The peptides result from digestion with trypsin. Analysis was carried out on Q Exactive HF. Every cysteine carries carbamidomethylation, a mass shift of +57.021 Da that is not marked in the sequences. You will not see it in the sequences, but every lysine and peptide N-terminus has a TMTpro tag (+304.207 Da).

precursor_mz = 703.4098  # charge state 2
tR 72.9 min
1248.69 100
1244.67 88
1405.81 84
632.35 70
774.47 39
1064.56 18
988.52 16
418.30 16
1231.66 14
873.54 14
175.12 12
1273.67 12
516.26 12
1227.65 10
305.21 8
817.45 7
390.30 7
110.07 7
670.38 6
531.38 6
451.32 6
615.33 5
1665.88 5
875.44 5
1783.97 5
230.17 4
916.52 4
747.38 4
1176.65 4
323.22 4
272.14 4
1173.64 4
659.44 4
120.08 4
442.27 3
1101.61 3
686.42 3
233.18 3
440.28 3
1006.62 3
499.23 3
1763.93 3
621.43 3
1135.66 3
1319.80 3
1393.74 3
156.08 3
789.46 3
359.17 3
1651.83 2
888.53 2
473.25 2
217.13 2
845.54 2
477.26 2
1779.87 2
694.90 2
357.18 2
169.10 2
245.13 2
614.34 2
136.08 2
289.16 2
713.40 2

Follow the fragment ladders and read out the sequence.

Precursor m/z 703.4098, charge 2+, neutral mass 1404.805 Da.

Start at 19.018 (water plus a proton) and follow the y series from the C-terminus:
y1 175.12: +156.10 = R
y2 289.16: +114.04 = N
y ion 632.35: +343.19 = an unassigned stretch
y ion 747.38: +115.03 = D
y ion 875.44: +128.06 = Q
y ion 988.52: +113.08 = L/I
From the last y ion to the whole peptide (MH+): 417.29 = L/I with the terminal +304.21

Reading the b ions from the N-terminus, with a proton (1.007) as the start:
b1 418.30: +417.29 = L/I with the terminal +304.21
b2 531.38: +113.08 = L/I
b3 659.44: +128.06 = Q
b4 774.47: +115.03 = D
b5 873.54: +99.07 = V

b 873.54 plus y 289.16 differs from the neutral mass plus two protons by 244.12 = a gap that fits F + P, or L/I + M (order open)

Partial sequence: LLQDV[244.12 Da]NR. Read L as L or I.

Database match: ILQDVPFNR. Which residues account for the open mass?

PF weighs 244.121, for the gap of 244.12.
Its calculated mass is 1404.805 Da, and the precursor gives 1404.805.

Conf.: firm, 99%
Fragment ions: imm(F) (120.08), y1 (175.12), y2-NH3 (272.14), y2 (289.16), intact tag (305.21), internal-LQD (357.18), internal-PFN (359.17), a1 (390.30), b1 (418.30), y4-NH3 (516.26), b2 (531.38), y5-NH3 (615.33), y5 (632.35), b3 (659.44), precursor-NH3++ (694.90), y6 (747.38), b4 (774.47), a5 (845.54), b5 (873.54), y7 (875.44), y8 (988.52), precursor (1405.81)